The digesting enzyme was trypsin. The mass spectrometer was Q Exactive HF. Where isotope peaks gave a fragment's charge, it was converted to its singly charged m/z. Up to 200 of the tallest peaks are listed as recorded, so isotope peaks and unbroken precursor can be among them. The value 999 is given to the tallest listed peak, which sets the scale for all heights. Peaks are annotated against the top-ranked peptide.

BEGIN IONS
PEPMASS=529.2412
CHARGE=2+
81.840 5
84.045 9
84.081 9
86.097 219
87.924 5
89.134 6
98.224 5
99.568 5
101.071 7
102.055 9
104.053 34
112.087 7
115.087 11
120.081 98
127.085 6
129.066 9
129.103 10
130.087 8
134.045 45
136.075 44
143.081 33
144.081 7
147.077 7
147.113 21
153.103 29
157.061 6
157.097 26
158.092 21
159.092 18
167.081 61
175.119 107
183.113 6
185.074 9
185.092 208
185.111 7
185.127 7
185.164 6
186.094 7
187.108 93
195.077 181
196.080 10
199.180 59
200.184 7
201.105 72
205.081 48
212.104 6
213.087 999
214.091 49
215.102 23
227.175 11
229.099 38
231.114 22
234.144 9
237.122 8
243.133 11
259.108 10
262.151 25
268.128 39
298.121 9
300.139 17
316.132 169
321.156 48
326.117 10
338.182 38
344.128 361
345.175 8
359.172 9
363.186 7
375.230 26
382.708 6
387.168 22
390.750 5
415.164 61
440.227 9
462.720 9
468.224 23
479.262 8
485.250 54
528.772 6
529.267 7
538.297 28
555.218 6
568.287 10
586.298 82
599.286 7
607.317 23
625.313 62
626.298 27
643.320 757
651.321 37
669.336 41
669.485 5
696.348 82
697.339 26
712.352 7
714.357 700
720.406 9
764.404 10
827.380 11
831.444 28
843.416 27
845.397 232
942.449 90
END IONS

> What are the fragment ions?
mz,ion
175.119,y1 +R
338.182,y2 +Y
485.250,y3 +F
586.298,y4 +T
643.320,y5 +G
714.357,y6 +A
845.397,y7 +M
942.449,y8 +P
213.087,b2 +[+27.9949]-SP
344.128,b3 +M
415.164,b4 +A
158.092,y1-NH3
321.156,y2-NH3
468.224,y3-NH3
568.287,y4-H2O
625.313,y5-H2O
626.298,y5-NH3
696.348,y6-H2O
827.380,y7-H2O
462.720,y8-H2O++
195.077,b2-H2O
326.117,b3-H2O
555.218,b6-H2O
185.092,a2
316.132,a3
387.168,a4
101.071,internal-AG-CO
129.066,internal-AG
201.105,internal-PM-CO
229.099,internal-PM
300.139,internal-PMA
104.053,M immonium
112.087,R-NH3 immonium
120.081,F immonium
136.075,Y immonium
196.080,b2-H2O isotope
214.091,b2 isotope

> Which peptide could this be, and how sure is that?
[+27.9949]-SPMAGTFYR [0.90]

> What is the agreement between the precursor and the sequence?
The error is -1.9 ppm relative to the theoretical m/z of 529.2422.

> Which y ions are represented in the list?
y1, y2, y3, y4, y5, y6, y7 and y8.

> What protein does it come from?
Biotin carboxyl carrier protein of acetyl-CoA carboxylase 1, chloroplastic (BCCP1, Q42533), residues 208 to 216 (shared; other genes: 4).

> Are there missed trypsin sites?
No.